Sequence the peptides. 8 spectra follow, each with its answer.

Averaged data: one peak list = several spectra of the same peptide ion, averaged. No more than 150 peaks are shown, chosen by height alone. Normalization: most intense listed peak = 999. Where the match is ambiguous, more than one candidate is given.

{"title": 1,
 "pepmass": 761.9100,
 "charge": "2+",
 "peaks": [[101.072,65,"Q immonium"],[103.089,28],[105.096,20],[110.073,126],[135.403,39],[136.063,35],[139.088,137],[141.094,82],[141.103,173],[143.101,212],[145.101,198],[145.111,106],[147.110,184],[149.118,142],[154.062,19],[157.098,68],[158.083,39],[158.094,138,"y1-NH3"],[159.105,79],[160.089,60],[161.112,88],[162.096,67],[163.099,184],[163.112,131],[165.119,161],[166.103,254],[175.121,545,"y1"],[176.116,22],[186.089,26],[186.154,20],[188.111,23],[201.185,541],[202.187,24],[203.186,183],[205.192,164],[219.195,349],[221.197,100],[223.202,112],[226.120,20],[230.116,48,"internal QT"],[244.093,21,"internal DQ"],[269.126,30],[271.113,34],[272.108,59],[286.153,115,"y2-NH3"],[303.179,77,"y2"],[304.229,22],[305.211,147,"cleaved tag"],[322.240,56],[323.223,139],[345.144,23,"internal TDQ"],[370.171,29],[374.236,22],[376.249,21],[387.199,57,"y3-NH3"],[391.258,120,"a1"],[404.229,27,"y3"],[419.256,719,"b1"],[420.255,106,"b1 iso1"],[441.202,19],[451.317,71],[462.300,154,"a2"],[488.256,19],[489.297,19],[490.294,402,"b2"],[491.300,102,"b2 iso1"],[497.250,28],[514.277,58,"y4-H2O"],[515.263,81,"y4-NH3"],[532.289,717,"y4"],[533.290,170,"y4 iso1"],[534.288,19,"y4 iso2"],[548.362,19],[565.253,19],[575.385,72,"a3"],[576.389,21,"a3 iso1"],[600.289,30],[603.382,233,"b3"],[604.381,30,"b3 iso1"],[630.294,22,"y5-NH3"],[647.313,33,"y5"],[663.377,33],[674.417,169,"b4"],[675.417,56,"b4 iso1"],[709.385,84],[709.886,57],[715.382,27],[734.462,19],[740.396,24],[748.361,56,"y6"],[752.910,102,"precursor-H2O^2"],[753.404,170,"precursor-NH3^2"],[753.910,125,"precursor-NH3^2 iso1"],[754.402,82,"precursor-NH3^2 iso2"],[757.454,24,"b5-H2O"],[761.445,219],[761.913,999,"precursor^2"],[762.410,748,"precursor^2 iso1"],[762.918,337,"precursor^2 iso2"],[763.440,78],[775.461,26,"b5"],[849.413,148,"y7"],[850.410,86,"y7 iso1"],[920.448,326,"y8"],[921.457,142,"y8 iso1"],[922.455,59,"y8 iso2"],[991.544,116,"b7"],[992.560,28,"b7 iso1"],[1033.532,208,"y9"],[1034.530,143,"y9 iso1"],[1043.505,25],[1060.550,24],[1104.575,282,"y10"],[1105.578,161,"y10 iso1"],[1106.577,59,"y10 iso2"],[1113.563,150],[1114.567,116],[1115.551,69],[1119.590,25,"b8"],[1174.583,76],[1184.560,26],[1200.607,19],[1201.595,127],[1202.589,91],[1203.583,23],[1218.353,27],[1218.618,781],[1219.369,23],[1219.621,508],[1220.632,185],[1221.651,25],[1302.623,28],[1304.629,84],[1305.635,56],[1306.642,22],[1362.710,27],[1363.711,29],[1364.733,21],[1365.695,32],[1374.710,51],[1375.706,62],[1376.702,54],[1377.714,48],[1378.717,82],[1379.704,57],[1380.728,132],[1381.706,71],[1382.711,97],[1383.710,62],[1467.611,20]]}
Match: (+304.21)-NALATTDQTQR
Assignment confidence: 0.99
Protein match: Probable D,D-dipeptide-binding periplasmic protein DdpA (ddpA, P76128) | Species: Escherichia coli

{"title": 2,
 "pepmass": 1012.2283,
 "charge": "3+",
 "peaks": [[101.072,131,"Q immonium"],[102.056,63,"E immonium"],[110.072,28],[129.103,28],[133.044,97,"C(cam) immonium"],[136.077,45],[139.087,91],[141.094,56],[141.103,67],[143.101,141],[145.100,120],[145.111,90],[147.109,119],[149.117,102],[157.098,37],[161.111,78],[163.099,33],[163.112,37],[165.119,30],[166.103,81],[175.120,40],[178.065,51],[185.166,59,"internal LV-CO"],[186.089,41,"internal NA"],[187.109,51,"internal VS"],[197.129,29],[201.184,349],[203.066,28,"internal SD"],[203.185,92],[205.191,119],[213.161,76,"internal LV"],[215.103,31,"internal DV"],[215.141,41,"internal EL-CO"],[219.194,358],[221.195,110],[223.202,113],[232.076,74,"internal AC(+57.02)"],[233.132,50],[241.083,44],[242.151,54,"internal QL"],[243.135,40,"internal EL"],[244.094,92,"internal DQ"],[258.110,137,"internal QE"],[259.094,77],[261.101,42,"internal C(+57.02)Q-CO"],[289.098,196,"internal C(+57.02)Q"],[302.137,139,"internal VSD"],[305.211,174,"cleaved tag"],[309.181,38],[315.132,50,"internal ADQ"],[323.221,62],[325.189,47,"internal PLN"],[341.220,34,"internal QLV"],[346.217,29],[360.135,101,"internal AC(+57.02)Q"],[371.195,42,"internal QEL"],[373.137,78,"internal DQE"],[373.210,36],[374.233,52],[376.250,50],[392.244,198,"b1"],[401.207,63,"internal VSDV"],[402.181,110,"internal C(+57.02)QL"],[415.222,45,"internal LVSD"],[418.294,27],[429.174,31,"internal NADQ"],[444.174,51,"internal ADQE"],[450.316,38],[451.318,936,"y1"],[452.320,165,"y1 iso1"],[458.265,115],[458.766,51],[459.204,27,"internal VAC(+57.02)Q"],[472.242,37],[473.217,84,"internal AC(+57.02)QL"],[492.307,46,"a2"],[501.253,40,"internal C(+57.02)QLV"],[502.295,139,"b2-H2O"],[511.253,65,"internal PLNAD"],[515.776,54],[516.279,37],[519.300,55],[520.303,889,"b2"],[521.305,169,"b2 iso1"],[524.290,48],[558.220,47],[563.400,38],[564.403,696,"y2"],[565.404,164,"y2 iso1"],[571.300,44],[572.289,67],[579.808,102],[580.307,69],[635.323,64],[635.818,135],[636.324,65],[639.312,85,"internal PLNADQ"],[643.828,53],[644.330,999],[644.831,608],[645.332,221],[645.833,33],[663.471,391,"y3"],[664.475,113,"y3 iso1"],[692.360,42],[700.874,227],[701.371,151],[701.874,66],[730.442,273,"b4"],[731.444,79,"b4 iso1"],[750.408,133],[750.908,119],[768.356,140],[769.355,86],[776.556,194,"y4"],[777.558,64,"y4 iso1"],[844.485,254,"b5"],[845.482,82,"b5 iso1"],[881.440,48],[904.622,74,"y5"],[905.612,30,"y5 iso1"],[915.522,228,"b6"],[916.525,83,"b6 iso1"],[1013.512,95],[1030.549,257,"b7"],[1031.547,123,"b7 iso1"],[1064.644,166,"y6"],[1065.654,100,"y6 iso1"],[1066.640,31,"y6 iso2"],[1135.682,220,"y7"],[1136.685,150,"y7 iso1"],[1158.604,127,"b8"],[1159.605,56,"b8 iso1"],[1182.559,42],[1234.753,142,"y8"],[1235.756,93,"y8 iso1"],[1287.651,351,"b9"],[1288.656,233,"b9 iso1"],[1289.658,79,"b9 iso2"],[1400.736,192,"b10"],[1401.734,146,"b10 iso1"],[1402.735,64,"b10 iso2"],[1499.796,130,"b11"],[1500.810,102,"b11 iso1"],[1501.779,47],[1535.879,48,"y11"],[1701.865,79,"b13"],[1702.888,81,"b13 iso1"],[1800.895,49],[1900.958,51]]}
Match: (+304.21)-SQPLNADQELVSDVVAC(+57.02)QLVIK(+304.21)
Assignment confidence: 0.99
Protein match: Uncharacterized protein YecJ (yecJ, P0AD10) | Species: Escherichia coli

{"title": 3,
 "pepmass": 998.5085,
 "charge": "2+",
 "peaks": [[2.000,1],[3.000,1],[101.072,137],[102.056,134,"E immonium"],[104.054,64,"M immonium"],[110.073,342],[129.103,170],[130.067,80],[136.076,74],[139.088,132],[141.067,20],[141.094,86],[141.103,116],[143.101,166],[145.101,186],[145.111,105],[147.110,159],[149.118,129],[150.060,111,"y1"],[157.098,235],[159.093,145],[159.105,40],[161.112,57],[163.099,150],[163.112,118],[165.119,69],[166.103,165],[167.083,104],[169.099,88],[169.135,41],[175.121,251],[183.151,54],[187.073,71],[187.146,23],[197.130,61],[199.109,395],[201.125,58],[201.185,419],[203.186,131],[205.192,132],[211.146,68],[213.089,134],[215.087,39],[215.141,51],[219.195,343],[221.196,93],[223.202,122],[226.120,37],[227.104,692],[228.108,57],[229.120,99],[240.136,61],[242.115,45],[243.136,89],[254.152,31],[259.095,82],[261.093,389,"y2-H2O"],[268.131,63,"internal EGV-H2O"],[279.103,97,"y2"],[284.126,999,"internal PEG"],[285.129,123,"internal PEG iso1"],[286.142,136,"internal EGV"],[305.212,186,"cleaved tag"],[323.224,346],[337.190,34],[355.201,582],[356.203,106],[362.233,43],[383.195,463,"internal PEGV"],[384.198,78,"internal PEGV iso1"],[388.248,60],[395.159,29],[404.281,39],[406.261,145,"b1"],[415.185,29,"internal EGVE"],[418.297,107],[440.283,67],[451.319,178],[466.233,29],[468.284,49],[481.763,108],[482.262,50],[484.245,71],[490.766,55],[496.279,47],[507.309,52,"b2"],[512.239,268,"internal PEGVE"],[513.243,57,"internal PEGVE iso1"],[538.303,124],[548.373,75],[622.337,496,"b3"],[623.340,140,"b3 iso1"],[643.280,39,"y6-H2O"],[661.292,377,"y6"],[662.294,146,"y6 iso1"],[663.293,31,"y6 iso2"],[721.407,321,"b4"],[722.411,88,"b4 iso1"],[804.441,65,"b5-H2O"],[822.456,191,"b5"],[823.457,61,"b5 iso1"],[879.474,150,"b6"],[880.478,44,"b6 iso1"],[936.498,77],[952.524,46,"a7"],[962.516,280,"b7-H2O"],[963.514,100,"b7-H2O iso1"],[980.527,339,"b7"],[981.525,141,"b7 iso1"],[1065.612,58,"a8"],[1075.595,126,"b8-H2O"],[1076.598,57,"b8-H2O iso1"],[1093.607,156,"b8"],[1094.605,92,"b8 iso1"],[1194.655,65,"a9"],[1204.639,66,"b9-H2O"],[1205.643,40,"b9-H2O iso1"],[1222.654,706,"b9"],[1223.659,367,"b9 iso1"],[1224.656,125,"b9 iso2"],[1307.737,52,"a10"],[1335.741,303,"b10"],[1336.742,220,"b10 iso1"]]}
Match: (+304.21)-TTDVTGTIELPEGVEM
Assignment confidence: 0.99

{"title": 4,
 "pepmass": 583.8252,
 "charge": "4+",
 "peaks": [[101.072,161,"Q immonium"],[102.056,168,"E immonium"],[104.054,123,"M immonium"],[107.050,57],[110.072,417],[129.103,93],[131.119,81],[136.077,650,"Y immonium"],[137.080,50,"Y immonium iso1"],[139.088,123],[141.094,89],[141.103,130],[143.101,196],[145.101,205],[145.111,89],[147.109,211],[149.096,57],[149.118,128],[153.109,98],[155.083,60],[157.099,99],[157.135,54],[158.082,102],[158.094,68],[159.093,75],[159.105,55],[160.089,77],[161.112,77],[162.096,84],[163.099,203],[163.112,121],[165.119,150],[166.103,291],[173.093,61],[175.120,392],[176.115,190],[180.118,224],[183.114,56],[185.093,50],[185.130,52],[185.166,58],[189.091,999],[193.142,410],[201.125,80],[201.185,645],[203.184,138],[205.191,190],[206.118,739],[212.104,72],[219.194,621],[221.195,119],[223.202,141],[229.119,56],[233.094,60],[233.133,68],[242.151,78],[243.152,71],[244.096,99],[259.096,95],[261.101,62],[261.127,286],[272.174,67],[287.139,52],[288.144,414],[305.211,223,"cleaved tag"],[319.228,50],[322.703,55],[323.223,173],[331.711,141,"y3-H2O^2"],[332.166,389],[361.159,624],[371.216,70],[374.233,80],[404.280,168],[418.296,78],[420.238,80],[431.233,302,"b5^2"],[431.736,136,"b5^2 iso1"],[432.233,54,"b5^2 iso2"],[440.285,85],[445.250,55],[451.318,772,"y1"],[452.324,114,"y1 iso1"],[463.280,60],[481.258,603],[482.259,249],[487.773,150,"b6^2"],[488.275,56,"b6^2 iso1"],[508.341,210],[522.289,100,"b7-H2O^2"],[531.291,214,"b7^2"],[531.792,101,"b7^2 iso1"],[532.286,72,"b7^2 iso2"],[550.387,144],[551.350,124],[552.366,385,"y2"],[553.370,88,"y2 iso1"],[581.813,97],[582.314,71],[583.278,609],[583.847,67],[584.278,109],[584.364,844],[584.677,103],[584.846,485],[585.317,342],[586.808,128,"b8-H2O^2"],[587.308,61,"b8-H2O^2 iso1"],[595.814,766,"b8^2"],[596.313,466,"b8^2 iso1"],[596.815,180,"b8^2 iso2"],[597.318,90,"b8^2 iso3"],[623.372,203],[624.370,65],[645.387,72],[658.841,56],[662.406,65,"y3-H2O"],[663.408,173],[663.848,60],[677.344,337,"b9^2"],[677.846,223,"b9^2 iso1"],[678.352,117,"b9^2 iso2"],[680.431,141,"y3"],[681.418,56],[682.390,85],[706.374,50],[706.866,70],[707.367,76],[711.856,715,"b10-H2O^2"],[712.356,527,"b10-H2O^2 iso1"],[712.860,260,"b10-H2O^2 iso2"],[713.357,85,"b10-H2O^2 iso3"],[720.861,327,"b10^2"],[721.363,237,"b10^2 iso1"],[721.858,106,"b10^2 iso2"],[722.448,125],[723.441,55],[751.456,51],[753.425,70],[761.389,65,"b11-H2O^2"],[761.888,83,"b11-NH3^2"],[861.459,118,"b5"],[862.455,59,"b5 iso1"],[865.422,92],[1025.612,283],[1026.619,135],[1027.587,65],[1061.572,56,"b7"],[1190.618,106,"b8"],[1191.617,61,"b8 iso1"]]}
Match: (+304.21)-RMPGDLSEYSVIQTK(+304.21)
Assignment confidence: 0.99
Protein match: UTP--glucose-1-phosphate uridylyltransferase (galF, P0AAB6) | Species: Escherichia coli

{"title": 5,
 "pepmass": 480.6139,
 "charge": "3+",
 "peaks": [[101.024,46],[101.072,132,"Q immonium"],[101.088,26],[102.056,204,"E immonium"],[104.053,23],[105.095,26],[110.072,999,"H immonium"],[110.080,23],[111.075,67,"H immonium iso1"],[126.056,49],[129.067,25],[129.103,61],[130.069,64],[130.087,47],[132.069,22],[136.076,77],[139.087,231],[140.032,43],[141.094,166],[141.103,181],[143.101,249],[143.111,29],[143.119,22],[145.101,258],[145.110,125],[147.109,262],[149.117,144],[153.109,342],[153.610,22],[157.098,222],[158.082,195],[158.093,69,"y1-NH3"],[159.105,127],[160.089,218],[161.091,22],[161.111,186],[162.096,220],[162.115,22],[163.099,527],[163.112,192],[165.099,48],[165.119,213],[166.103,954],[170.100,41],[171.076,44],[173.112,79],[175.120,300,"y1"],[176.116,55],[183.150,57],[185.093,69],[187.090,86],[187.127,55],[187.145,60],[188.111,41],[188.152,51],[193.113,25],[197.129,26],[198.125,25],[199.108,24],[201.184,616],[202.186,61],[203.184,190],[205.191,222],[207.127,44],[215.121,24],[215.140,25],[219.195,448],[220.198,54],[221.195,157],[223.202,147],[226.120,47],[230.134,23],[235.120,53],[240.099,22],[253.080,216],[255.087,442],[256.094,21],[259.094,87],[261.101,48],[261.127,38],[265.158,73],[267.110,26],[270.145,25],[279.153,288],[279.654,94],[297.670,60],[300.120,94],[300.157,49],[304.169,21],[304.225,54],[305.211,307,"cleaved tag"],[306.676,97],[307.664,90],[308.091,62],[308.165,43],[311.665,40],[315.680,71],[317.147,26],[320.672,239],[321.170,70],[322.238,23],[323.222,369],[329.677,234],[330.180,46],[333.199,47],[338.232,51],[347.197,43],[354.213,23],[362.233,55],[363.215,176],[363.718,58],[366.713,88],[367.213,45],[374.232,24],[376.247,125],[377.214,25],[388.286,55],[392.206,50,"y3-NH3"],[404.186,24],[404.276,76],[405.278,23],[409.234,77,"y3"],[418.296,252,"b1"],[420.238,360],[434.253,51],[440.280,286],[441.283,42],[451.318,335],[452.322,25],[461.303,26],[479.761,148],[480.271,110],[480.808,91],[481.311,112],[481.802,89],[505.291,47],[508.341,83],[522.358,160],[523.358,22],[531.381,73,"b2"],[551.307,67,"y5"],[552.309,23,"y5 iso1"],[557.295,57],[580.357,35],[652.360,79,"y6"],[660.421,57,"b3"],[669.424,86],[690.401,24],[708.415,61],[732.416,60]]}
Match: (+304.21)-LLEQTAAPHR
Assignment confidence: 0.90
Protein match: Sensor protein KdpD (kdpD, P21865) | Species: Escherichia coli

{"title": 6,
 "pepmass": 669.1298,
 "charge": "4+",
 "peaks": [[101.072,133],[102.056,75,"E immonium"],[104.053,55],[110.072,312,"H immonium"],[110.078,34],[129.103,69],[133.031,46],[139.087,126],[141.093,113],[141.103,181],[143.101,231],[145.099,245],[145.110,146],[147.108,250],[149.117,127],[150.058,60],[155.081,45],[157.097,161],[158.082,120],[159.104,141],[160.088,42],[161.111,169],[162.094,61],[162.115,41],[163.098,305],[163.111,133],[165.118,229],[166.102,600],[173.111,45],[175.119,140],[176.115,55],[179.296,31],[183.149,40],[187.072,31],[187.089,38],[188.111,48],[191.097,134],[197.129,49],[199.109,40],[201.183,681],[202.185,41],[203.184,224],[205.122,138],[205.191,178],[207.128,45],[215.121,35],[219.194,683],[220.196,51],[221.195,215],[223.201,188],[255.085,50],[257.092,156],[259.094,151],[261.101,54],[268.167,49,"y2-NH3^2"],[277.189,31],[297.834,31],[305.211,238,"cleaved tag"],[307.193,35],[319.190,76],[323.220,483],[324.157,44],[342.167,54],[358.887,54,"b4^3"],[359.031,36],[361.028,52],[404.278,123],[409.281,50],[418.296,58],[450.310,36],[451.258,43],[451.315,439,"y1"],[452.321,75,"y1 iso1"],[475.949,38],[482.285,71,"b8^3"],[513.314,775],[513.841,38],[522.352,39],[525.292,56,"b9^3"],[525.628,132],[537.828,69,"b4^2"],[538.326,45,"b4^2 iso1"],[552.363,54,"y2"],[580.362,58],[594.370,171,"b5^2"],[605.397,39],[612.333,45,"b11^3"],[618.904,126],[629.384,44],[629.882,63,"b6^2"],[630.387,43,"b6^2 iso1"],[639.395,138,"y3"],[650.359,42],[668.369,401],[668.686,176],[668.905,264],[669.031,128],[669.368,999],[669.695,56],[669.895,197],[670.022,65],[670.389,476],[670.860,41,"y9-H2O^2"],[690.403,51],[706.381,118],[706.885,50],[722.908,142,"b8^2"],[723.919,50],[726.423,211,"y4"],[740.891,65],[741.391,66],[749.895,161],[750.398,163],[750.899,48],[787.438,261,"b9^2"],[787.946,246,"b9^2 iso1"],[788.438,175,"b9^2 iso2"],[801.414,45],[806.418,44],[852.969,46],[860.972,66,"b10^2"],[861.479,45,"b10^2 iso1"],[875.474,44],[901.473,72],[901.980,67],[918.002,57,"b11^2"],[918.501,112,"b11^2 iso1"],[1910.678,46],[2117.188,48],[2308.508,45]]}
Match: (+304.21)-K(+304.21)AHEIAGEEFNLSSTK(+304.21)
Assignment confidence: 0.99
Protein match: DNA polymerase I (polA, P00582) | Species: Escherichia coli

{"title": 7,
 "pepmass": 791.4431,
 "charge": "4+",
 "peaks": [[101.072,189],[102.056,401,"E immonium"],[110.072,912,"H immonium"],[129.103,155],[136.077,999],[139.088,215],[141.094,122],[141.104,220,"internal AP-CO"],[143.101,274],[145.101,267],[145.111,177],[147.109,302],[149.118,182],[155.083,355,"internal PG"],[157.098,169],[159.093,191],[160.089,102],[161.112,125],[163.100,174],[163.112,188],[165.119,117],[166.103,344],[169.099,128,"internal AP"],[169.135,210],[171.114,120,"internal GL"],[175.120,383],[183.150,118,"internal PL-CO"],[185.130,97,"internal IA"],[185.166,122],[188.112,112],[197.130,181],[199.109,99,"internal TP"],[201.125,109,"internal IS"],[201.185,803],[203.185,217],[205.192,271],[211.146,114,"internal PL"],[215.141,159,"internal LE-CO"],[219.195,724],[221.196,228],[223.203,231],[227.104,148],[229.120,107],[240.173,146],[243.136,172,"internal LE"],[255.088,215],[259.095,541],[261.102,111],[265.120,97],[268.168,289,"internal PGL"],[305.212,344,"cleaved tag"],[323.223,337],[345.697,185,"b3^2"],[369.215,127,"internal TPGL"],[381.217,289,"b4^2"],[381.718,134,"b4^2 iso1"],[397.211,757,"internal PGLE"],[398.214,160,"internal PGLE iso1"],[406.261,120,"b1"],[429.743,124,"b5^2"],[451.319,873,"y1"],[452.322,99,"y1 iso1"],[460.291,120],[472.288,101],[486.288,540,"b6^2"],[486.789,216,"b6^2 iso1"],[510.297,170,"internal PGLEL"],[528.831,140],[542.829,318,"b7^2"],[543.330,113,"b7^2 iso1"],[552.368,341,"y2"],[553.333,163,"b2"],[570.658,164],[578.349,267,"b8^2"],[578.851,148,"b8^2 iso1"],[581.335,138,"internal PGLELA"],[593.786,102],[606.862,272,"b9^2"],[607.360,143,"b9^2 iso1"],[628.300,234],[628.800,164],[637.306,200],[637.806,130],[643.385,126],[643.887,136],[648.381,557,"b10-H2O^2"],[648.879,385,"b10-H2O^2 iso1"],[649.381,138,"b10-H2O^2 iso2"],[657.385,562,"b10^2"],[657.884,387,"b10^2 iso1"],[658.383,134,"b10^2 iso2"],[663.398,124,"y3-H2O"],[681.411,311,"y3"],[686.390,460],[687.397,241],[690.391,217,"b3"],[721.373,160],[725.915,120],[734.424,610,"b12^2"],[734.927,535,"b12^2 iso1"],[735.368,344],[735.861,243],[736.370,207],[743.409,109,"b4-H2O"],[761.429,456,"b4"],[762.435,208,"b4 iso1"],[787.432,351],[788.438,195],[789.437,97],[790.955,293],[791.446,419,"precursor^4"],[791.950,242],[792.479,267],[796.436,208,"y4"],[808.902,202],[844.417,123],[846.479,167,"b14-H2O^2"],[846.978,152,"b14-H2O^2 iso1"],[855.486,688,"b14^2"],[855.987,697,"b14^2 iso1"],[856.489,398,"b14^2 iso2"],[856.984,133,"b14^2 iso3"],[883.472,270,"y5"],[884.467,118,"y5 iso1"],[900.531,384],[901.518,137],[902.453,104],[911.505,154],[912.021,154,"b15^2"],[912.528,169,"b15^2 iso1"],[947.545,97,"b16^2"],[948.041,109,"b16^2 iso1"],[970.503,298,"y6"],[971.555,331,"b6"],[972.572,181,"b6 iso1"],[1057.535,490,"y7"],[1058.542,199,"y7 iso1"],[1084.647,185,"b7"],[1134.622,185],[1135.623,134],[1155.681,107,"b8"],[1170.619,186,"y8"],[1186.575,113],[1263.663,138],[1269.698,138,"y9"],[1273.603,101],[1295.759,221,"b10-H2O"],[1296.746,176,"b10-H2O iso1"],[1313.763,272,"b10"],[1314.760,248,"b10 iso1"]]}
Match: (+304.21)-TFHAPLIAGTPGLELAVISSSDETK(+304.21)
Assignment confidence: 0.99

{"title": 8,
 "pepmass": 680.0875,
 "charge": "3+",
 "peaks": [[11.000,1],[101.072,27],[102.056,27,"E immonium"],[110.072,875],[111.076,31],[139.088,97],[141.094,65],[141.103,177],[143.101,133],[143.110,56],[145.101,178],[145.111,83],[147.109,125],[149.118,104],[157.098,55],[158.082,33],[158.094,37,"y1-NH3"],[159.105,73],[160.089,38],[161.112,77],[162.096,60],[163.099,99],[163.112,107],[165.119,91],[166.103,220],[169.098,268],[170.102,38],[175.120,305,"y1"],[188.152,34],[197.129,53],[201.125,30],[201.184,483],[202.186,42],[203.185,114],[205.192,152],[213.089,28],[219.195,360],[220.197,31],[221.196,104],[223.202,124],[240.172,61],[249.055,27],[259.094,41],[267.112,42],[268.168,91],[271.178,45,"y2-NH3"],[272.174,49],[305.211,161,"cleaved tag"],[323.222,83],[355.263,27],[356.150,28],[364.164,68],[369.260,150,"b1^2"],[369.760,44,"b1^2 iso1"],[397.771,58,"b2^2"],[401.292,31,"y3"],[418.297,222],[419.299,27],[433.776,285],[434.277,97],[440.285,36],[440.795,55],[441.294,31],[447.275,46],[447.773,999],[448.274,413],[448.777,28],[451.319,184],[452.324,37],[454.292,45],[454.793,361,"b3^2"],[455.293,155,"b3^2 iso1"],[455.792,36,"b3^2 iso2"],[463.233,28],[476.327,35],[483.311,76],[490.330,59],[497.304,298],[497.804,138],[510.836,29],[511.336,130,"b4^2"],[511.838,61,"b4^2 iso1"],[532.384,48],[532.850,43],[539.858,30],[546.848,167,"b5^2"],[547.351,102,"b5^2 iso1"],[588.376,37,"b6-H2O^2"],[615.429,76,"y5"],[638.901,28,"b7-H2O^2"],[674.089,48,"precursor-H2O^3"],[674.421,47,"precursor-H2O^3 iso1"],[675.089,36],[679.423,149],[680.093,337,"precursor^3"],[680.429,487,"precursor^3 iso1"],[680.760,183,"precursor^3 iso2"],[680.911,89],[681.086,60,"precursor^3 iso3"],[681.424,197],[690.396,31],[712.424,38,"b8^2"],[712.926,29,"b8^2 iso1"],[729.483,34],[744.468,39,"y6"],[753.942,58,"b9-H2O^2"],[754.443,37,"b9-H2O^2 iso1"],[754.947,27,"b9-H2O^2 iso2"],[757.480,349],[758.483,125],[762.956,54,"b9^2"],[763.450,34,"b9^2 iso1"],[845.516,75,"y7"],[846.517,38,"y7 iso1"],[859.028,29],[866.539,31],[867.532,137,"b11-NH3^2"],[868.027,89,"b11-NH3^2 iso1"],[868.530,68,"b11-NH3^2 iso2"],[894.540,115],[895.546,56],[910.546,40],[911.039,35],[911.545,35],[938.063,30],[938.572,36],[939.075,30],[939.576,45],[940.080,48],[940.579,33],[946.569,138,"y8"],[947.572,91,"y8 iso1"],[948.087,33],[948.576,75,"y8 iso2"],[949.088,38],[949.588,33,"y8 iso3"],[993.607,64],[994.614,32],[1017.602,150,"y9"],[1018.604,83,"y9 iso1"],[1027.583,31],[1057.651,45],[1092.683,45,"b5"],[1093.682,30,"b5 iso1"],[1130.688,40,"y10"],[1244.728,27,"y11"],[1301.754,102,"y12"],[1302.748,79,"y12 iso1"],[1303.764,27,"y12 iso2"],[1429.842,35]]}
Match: (+304.21)-K(+304.21)GNIATTETLLIR
Assignment confidence: 0.99
Protein match: Fructose-1,6-bisphosphatase 1 class 2 (glpX, P0A9C9) | Species: Escherichia coli

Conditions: The sample is from Escherichia coli. Fragment ions were generated by HCD.